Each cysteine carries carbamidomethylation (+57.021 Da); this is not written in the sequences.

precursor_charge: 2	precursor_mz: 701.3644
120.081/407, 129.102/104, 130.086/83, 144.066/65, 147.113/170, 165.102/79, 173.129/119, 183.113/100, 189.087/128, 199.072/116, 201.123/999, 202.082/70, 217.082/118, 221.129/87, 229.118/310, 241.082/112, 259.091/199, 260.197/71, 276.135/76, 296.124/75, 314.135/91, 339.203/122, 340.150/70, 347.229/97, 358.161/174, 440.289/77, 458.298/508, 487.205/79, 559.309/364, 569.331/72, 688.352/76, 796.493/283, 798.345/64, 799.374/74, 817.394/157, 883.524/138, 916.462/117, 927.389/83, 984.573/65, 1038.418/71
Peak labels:
  147.11 y1 +K
  260.20 y2 +L
  458.30 y4 +PT
  796.49 y7 +PLQ
  883.52 y8 +S
  984.57 y9 +T
  217.08 b2 +DT
  129.10 y1-H2O
  130.09 y1-NH3
  440.29 y4-H2O
  569.33 y5-NH3
  199.07 b2-H2O
  189.09 a2
  339.20 internal-PLQ
Peptide call: DTNSTSPLQPTLK 99%
PTMs: none | Elemental formula: C59H100N16O23 | Mass error: -0.3 ppm | Share of listed intensity explained: 33% | Backbone bonds with an ion: 7 of 12 | Measured neutral mass: 1400.714 Da | Residues whose order the peaks leave open: D1-T2, N3-S4, P7-Q9, P10-T11

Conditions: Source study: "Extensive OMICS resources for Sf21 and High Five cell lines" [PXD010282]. The study's record names Spodoptera frugiperda and Trichoplusia ni. Protease for the digest: trypsin. The peak lists were processed by MaxQuant, which moves fragments of known charge to their 1+ m/z.